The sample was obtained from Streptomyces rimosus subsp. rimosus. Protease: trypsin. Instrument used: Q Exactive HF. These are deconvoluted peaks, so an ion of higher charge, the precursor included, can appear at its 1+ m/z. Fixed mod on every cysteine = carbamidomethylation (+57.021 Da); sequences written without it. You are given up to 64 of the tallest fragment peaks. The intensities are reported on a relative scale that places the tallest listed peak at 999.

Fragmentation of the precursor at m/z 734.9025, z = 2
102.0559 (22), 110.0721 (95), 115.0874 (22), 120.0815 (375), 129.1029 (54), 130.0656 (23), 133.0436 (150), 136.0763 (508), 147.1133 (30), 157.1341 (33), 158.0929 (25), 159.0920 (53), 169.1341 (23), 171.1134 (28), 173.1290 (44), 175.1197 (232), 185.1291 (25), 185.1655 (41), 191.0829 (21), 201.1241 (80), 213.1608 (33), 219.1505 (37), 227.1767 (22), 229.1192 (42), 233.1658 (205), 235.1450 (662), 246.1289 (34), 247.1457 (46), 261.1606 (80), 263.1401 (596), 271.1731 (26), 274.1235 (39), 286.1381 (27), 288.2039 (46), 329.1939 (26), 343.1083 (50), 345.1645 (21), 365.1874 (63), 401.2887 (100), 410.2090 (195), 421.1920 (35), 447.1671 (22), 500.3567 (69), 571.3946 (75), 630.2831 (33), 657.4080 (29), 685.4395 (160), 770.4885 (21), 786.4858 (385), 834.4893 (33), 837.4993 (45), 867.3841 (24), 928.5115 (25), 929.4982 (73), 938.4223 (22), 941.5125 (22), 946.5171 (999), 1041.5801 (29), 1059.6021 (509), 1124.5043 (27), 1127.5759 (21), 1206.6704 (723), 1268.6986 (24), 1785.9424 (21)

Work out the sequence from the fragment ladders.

The precursor, m/z 734.9025 with charge state 2+, has neutral mass 1467.790 Da.

y-ion ladder, read starting at the C-terminus, from H2O plus a proton (19.018):
y1 175.1197: +156.1019 = R
y2 288.2039: +113.0842 = L/I
y3 401.2887: +113.0848 = L/I
y4 500.3567: +99.0680 = V
y5 571.3946: +71.0379 = A
y6 685.4395: +114.0449 = N
y7 786.4858: +101.0463 = T
y8 946.5171: +160.0313 = C(+57.02)
y9 1059.6021: +113.0850 = L/I
y10 1206.6704: +147.0683 = F
Last y -> MH+ (whole peptide): 262.13 = maybe V + Y; order not shown

b series | from N-terminus | start H+ (1.007):
b2 263.1401: +262.1328 = maybe V + Y; order not shown
b3 410.2090: +147.0689 = F

Combined: [gap 262.1328]FLCTNAVLLR. These steps give only the mass of each gap. I and L are not distinguished.

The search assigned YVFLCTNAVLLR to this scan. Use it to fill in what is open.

YV weighs 262.132, for the gap of 262.1328.
The peptide's calculated mass is 1467.791 Da.

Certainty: very strong, 99%
Identified fragments: y1+ at 175.1197 | y2+ at 288.2039 | y3+ at 401.2887 | y4+ at 500.3567 | y5+ at 571.3946 | y6+ at 685.4395 | y7+ at 786.4858 | y8+ at 946.5171 | y9+ at 1059.6021 | y10+ at 1206.6704 | b2+ at 263.1401 | b3+ at 410.2090 | y1-NH3+ at 158.0929 | y8-H2O+ at 928.5115 | y8-NH3+ at 929.4982 | a2+ at 235.1450 | AV internal at 171.1134 | VL-CO internal at 185.1655 | VL internal at 213.1608 | VF-CO internal at 219.1505 | LL internal at 227.1767 | FL-CO internal at 233.1658 | LC-CO internal at 246.1289 | VF internal at 247.1457 | FL internal at 261.1606 | LC internal at 274.1235 | FLC internal at 421.1920 | CTNA internal at 447.1671 | imm F at 120.0815 | imm C(cam) at 133.0436 | imm Y at 136.0763